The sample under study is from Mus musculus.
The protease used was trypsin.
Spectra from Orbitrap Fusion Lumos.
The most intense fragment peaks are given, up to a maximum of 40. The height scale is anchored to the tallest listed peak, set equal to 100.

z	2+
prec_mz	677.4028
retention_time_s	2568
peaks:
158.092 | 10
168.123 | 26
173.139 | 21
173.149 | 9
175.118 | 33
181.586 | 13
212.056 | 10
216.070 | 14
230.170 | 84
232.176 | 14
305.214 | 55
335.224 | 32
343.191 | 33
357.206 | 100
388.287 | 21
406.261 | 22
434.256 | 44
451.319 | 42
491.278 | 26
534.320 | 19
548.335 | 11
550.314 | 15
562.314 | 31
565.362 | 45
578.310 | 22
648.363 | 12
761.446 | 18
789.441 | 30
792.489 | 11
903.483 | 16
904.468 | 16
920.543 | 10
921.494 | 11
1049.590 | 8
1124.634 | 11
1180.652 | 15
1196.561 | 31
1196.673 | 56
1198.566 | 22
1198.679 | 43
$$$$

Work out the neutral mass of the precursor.
That works out to 1352.791 Da: (m/z − 1.00728) × 2.

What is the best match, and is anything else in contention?
[TMTpro]-EGANINK[TMTpro]
How sure: firm, 99%

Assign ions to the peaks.
y1 (451.319), y2 (565.362), y4 (792.489), y6 (920.543), b1 (434.256), b2 (491.278), b3 (562.314), b5 (789.441), b6 (903.483), y2-NH3 (548.335), a1 (406.261), a3 (534.320), a5 (761.446), intact tag (305.214)

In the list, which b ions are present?
b1, b2, b3, b5 and b6.

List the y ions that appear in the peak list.
y1, y2, y4 and y6.

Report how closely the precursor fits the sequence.
Against the calculated m/z of 677.4027, the error is +0.1 ppm.